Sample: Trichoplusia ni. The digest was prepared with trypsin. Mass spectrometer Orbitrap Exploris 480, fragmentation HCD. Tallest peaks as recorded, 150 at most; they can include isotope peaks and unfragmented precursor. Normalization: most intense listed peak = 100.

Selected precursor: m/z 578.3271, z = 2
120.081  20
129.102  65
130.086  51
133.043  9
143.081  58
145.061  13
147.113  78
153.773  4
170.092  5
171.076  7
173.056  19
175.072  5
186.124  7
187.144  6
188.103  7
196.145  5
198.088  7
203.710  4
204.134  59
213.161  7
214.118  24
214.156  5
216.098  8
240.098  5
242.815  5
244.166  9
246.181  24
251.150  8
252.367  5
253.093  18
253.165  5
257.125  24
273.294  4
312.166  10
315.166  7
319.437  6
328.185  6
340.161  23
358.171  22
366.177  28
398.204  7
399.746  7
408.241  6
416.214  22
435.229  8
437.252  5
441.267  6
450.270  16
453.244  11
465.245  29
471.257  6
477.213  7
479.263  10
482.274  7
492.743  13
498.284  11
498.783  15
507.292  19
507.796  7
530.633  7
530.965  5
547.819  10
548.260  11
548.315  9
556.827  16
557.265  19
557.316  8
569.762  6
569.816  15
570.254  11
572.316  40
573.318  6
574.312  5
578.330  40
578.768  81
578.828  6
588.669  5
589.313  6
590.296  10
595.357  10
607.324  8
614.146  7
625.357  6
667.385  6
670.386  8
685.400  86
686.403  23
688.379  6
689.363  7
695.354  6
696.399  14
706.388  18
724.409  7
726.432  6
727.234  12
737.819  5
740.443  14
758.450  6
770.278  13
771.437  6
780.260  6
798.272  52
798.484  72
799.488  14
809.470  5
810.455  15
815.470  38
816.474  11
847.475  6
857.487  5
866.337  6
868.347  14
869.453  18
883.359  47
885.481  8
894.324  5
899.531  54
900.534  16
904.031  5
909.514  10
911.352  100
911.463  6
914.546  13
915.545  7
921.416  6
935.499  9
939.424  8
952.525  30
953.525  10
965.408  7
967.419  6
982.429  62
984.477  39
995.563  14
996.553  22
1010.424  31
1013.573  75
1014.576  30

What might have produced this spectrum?
[Carbamyl]-VNTLIRPDGK (prob. 0.90)

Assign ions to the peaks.
y1-H2O = 129.102, y1-NH3 = 130.086, b1 = 143.081, internal-DG-CO = 145.061, y1 = 147.113, internal-DG = 173.056, y2-H2O = 186.124, internal-NT-CO = 188.103, internal-NT-H2O = 198.088, y2 = 204.134, internal-NT = 216.098, b2-NH3 = 240.098, b2 = 257.125, b3-H2O = 340.161, b3 = 358.171, y4-H2O = 398.204, y7 2+ = 399.746, y4 = 416.214, y8-H2O 2+ = 441.267, y8 2+ = 450.270, b4-H2O = 453.244, b4 = 471.257, internal-IRPD = 482.274, y9-H2O 2+ = 498.284, y9-NH3 2+ = 498.783, y9 2+ = 507.292, y9 2+ isotope = 507.796, prec-NH3 2+ = 569.816, y5 = 572.316, y5 isotope = 573.318, prec 2+ = 578.330, prec 2+ isotope = 578.828, y6-H2O = 667.385, y6 = 685.400, y6 isotope = 686.403, b6 = 740.443, y7 = 798.484, y7 isotope = 799.488, y8 = 899.531, y8 isotope = 900.534, b8-NH3 = 935.499, b8 = 952.525, b8 isotope = 953.525, y9-H2O = 995.563, y9-NH3 = 996.553, y9 = 1013.573, y9 isotope = 1014.576

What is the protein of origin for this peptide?
60S ribosomal protein L23a (LOC113507000, A0A7E5WZK0), residues 266 to 275.